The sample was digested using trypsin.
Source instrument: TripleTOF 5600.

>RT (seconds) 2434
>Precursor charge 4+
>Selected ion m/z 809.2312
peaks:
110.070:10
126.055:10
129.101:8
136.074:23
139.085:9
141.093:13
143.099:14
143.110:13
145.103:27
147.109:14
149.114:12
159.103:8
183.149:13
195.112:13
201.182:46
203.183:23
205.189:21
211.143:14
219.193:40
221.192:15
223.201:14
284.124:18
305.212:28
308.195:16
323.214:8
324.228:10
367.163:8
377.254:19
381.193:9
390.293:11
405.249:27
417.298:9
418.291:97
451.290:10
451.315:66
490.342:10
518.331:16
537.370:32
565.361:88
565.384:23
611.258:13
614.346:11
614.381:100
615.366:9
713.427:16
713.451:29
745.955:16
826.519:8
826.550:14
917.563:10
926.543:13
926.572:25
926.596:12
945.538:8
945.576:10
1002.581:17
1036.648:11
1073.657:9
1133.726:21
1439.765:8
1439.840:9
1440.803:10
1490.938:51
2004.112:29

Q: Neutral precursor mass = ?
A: The calculation (m/z − 1.00728) × 4 returns 3232.896 Da.

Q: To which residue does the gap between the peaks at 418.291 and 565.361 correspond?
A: Subtraction gives 147.070, which matches the residue mass of phenylalanine (F) (147.068).

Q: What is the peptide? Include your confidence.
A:
  (itraq8)-LFPPWIK(itraq8)PADTEPPPLLVYK(itraq8) - 99%

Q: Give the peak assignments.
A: 136.074 = Y immonium, 183.149 = internal PL-CO, 195.112 = internal PP, 211.143 = internal PL, 284.124 = internal PAD, 305.212 = intact tag, 308.195 = internal PPL, 324.228 = internal PLL, 381.193 = internal PPW, 390.293 = a(1), 405.249 = y(4)-NH3²⁺, 418.291 = b(1), 451.315 = y(1), 518.331 = internal PPPLL, 537.370 = a(2), 565.361 = b(2), 614.381 = y(2), 713.451 = y(3), 745.955 = b(7)²⁺, 826.519 = y(4), 926.572 = internal PPWIK(itraq8), 945.538 = b(5), 1002.581 = b(12)²⁺, 1036.648 = y(6), 1133.726 = y(7), 1490.938 = b(7), 2004.112 = b(12)

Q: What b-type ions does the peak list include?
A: b1, b2, b5, b7 and b12.

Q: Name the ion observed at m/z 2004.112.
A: m/z 2004.112 = b(12); the first 12 residues (LFPPWIKPADTE), charge 1+.

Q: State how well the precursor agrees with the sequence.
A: Expected m/z 809.2331; deviation -2.3 ppm.